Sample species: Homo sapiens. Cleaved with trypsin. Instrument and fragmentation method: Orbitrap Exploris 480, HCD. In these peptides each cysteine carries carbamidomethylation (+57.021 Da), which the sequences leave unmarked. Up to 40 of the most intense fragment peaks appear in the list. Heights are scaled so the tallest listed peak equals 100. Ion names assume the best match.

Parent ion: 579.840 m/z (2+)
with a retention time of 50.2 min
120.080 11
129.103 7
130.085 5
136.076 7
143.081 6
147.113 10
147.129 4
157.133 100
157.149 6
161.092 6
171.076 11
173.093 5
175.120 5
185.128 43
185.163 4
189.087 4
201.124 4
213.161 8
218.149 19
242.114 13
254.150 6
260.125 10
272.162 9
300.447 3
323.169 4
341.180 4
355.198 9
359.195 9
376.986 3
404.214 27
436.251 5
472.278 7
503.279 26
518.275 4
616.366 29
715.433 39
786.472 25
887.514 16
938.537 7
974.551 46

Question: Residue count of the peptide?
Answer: It contains 12 residues.

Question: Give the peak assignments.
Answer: 147.113 is y1 +K; 218.149 is y2 +A; 404.214 is y4 +GE; 503.279 is y5 +V; 616.366 is y6 +L; 715.433 is y7 +V; 786.472 is y8 +A; 887.514 is y9 +T; 974.551 is y10 +S; 185.128 is b2 +AL; 272.162 is b3 +S; 129.103 is y1-H2O; 130.085 is y1-NH3; 201.124 is y2-NH3; 254.150 is b3-H2O; 355.198 is b4-H2O; 157.133 is a2; 161.092 is ST-CO internal; 171.076 is ST-H2O internal; 173.093 is TA internal; 185.163 is VL-CO internal; 189.087 is ST internal; 213.161 is VL internal; 242.114 is STA-H2O internal; 260.125 is STA internal; 359.195 is STAV internal

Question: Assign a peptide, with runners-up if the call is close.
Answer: ALSTAVLVGEAK (99%)

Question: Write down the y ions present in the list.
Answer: y1, y2, y4, y5, y6, y7, y8, y9 and y10.

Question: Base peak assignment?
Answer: The peak at m/z 157.133 comes from a2, that is, the first 2 residues (AL), charge 1+, minus CO.